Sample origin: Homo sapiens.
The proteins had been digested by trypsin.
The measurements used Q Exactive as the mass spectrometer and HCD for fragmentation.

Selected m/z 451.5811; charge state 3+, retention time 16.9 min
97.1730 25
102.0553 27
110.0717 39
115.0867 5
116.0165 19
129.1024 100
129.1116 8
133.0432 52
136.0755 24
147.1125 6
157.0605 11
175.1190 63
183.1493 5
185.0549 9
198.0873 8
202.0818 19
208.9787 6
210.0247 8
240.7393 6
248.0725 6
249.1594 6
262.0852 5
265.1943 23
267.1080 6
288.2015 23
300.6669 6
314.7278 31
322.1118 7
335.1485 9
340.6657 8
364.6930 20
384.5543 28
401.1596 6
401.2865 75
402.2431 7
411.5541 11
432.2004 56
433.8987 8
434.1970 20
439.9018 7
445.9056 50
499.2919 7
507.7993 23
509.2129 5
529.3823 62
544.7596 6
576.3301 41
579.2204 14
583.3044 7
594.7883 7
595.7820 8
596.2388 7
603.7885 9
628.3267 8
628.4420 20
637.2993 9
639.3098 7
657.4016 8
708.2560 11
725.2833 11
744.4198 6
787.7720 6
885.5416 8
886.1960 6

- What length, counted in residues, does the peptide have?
  11 residues.

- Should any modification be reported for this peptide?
  No reportable modification.

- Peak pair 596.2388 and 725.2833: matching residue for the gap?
  Peak-to-peak difference 129.0445; matches glutamate (E), residue mass 129.0426.

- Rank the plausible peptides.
  SNHEQEVKILR
Chance of being right: 99%
Next best: none in contention

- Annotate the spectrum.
  - 401.2865: y_3
- 175.1190: y_1
- 529.3823: y_4
- 445.9056: parent-17^3
- 576.3301: y_9^2
- 110.0717: H immonium
- 314.7278: y_5^2
- 384.5543: y_9^3
- 102.0553: E immonium
- 288.2015: y_2
- 265.1943: y_4^2
- 507.7993: y_8^2
- 628.4420: y_5
- 202.0818: b_2
- 579.2204: b_5-17
- 725.2833: b_6
- 708.2560: b_6-17
- 185.0549: b_2-17
- 129.1116: R immonium
- 885.5416: y_7
- 499.2919: y_8-17^2
- 596.2388: b_5
- 322.1118: b_3-17
- 267.1080: int(HE)
- 509.2129: int(NHEQ)